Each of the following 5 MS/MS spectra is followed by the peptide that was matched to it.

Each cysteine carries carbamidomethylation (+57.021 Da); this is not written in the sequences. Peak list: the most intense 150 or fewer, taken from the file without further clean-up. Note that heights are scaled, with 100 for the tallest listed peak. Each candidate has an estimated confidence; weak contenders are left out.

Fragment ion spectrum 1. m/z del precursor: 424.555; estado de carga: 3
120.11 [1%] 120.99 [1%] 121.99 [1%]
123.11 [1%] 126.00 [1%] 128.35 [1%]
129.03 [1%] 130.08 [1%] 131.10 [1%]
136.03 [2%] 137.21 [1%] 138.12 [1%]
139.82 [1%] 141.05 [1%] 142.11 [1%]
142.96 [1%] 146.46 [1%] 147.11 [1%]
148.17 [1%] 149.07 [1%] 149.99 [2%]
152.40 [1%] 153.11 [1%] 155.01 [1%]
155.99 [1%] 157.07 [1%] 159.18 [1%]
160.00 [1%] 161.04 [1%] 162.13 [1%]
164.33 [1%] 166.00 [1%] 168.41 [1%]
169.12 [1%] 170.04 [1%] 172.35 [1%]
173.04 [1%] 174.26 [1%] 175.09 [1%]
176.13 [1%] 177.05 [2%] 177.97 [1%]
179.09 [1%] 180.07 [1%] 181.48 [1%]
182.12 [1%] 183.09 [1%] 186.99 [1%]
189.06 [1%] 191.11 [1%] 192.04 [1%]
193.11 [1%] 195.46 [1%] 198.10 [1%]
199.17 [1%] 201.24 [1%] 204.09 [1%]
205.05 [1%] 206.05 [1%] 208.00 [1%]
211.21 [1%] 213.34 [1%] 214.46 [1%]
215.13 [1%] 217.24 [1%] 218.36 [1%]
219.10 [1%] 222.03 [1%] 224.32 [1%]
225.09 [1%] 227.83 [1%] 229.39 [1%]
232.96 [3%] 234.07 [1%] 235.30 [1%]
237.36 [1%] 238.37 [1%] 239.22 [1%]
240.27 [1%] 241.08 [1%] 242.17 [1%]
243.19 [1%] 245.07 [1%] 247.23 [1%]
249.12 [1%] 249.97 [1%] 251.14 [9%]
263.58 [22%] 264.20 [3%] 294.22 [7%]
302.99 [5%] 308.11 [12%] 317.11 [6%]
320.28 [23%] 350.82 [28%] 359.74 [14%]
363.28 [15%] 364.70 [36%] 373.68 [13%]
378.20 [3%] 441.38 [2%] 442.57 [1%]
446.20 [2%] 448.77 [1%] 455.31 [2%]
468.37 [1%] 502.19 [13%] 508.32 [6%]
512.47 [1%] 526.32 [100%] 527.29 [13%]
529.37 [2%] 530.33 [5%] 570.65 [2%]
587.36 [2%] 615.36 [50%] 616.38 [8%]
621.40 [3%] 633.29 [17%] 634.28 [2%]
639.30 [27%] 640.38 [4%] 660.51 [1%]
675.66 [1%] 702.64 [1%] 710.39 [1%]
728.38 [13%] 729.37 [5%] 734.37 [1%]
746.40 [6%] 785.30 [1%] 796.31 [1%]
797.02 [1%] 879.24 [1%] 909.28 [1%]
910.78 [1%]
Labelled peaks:
526.32 → y4
615.36 → b5-H2O
364.70 → b6-H2O^2+
639.30 → y5
320.28 → y5^2+
263.58 → y4^2+
633.29 → b5
363.28 → y3
728.38 → b6-H2O
527.29 → y4 isotope
502.19 → b4-H2O
373.68 → b6^2+
308.11 → b5-H2O^2+
616.38 → b5-H2O isotope
317.11 → b5^2+
746.40 → b6
640.38 → y5 isotope
621.40 → y5-H2O
446.20 → b7-H2O^2+
441.38 → y7-H2O^2+
634.28 → b5 isotope
Rank 1: EKDFLIYTDK 0.90
Theoretical neutral mass: 1270.6445 Da; Species: Bacillus subtilis

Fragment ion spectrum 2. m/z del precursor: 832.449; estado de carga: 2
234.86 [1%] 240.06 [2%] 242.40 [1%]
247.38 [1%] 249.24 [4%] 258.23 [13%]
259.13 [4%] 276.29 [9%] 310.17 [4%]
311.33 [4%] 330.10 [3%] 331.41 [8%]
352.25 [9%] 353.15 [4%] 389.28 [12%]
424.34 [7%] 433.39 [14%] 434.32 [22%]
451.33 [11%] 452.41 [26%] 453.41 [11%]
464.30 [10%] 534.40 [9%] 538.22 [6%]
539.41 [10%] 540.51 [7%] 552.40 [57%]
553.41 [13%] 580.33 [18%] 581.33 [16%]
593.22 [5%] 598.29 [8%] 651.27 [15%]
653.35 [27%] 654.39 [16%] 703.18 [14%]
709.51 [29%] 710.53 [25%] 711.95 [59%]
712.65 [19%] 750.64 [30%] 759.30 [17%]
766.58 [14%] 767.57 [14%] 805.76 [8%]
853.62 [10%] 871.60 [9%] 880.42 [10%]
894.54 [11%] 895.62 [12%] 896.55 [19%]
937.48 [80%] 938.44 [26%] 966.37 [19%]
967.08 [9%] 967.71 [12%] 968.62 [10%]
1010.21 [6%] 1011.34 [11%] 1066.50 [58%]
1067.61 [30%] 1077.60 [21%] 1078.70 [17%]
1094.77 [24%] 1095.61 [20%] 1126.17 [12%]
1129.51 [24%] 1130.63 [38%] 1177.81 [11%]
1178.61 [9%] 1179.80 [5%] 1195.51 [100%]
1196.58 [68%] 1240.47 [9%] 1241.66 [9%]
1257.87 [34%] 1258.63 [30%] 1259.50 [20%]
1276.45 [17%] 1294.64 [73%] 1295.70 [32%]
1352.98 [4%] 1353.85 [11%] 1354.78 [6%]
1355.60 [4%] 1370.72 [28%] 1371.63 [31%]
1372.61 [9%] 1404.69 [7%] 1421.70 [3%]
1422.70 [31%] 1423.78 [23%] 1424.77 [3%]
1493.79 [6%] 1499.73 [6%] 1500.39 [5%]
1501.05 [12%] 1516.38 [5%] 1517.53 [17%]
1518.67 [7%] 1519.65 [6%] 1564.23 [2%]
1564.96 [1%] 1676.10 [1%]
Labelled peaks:
1195.51 → y10
937.48 → y8
1294.64 → y11
1196.58 → y10 isotope
711.95 → y12^2+
1066.50 → y9
552.40 → y4
1295.70 → y11 isotope
1422.70 → y12
1067.61 → y9 isotope
1370.72 → b12-H2O
452.41 → b4-NH3
938.44 → y8 isotope
1423.78 → y12 isotope
580.33 → b5-H2O
651.27 → y5
553.41 → y4 isotope
389.28 → y3
451.33 → b4-H2O
453.41 → b4-NH3 isotope
894.54 → b8-H2O
880.42 → y7
352.25 → b3-H2O
598.29 → b5
1404.69 → y12-H2O
1499.73 → b13-H2O
Rank 1: QIKVEEGQTVYIEK 0.99
Theoretical neutral mass: 1662.8829 Da; Species: Bacillus subtilis

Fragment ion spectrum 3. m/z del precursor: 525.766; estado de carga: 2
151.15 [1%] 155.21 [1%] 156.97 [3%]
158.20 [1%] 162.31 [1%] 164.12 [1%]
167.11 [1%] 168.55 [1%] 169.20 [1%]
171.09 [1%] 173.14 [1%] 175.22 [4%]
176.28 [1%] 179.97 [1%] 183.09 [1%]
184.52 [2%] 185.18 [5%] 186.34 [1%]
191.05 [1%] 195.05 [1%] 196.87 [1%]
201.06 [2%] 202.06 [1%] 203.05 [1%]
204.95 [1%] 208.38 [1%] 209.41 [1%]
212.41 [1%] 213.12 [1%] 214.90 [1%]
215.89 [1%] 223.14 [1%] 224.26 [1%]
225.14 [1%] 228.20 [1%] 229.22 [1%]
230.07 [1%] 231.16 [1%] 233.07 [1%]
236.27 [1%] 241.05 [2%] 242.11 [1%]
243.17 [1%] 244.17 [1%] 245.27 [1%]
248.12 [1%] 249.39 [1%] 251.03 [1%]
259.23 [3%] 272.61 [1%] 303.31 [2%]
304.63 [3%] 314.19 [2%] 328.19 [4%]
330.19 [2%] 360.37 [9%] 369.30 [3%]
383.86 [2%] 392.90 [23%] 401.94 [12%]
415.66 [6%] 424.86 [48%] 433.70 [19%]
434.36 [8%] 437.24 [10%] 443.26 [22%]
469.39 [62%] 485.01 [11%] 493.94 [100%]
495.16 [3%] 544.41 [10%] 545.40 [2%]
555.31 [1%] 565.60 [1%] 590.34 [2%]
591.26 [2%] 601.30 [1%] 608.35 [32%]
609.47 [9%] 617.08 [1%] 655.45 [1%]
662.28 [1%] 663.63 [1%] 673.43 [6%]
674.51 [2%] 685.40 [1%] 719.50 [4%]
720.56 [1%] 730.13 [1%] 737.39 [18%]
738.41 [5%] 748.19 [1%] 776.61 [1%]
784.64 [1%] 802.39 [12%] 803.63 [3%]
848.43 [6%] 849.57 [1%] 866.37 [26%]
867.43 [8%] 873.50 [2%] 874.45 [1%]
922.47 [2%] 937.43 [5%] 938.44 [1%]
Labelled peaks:
469.39 → y8^2+
424.86 → y7-H2O^2+
608.35 → y5
866.37 → y7
443.26 → b4
433.70 → y7^2+
737.39 → y6
544.41 → b5
360.37 → y6-H2O^2+
609.47 → y5 isotope
867.43 → y7 isotope
937.43 → y8
185.18 → b2
738.41 → y6 isotope
175.22 → y1
719.50 → y6-H2O
304.63 → y5^2+
369.30 → y6^2+
590.34 → y5-H2O
545.40 → b5 isotope
938.44 → y8 isotope
720.56 → y6-H2O isotope
Rank 1: IAEETGM[Oxidation]KR 0.99
Theoretical neutral mass: 1049.5175 Da; Species: Bacillus subtilis

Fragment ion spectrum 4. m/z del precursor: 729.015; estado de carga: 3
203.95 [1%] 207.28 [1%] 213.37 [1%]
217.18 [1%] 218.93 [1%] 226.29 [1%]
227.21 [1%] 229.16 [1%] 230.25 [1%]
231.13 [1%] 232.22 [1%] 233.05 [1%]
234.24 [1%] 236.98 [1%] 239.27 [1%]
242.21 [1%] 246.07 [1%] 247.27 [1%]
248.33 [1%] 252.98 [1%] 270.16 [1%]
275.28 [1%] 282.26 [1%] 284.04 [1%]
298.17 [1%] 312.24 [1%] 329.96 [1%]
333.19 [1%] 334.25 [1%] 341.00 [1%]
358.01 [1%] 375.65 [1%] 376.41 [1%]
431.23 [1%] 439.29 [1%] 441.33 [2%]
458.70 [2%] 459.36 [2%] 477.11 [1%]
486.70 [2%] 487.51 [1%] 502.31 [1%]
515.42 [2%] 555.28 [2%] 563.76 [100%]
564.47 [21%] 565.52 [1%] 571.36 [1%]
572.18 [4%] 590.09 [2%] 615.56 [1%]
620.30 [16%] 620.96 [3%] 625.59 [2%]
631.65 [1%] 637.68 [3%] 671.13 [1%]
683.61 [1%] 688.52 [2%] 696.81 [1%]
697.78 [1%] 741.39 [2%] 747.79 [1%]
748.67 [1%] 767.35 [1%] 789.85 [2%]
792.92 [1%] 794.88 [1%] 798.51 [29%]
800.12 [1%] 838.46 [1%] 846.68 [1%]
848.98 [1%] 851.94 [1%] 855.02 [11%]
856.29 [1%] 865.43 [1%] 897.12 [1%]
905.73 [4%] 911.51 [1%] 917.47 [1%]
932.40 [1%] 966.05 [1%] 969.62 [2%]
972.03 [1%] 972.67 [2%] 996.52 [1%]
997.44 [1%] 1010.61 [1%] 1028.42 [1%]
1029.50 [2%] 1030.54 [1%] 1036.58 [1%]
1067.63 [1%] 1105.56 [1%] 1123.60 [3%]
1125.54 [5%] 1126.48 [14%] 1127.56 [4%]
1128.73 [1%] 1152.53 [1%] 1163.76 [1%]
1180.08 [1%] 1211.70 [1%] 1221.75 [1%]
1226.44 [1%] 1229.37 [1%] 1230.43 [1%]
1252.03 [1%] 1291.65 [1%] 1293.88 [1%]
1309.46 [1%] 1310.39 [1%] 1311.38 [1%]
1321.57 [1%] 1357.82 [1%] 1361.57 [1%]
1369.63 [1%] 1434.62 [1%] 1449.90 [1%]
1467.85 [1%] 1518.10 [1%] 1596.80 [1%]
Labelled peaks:
798.51 → y15^2+
564.47 → y16-H2O^3+
855.02 → y16^2+
905.73 → y17^2+
590.09 → b5
459.36 → b4-H2O
Rank 1: [Gln->pyro-Glu]-QYTTLNDDVGAIYAASEDKK 0.90
Theoretical neutral mass: 2184.0223 Da; Species: Bacillus subtilis

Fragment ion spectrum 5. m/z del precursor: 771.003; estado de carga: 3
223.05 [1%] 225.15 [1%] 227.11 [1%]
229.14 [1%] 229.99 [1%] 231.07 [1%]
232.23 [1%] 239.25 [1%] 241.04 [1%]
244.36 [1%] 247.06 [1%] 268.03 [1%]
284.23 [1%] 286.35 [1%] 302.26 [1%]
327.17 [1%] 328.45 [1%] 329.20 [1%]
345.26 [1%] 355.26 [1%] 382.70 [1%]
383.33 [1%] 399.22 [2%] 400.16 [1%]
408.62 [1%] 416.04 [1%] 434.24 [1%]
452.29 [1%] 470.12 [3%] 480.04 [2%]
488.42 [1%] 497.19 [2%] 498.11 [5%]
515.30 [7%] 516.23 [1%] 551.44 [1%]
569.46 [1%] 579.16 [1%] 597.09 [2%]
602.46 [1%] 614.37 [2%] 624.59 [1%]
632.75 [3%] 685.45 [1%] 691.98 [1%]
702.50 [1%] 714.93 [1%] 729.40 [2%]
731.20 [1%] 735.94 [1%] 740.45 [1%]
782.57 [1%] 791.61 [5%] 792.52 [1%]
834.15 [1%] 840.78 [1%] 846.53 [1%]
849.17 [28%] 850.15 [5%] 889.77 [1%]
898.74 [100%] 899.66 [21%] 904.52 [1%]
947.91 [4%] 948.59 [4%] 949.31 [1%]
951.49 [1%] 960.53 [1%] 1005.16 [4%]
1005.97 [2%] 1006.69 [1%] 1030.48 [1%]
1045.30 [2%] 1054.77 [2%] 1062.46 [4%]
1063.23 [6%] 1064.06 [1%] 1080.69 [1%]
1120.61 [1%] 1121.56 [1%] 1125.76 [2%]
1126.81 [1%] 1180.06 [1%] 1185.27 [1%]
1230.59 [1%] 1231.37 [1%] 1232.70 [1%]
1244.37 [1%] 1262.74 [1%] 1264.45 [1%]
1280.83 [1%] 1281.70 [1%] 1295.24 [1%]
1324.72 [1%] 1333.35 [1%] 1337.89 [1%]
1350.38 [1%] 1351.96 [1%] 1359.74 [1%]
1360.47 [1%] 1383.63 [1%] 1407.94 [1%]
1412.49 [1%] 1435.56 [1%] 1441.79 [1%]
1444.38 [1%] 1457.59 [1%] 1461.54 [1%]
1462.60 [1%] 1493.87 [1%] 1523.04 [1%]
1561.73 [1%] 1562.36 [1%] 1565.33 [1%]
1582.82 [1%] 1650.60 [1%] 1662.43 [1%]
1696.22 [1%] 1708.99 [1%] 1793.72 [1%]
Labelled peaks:
898.74 → y15^2+
849.17 → y14^2+
515.30 → b5
791.61 → y13^2+
1062.46 → y18^2+
1005.16 → y17^2+
947.91 → y16^2+
399.22 → b4-NH3
516.23 → b5 isotope
400.16 → b4-NH3 isotope
Rank 1: ADDNVVDAEYEEVNDDQNKK picked at isotope +1 0.90
Theoretical neutral mass: 2308.9931 Da

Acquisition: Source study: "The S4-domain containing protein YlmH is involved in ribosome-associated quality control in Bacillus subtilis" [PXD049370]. Sampled organism(s): Bacillus subtilis subsp. subtilis str. 168. The peptides result from digestion with trypsin. The instrument in this experiment was Q Exactive Plus. Fragment tolerance: 0.5 m/z.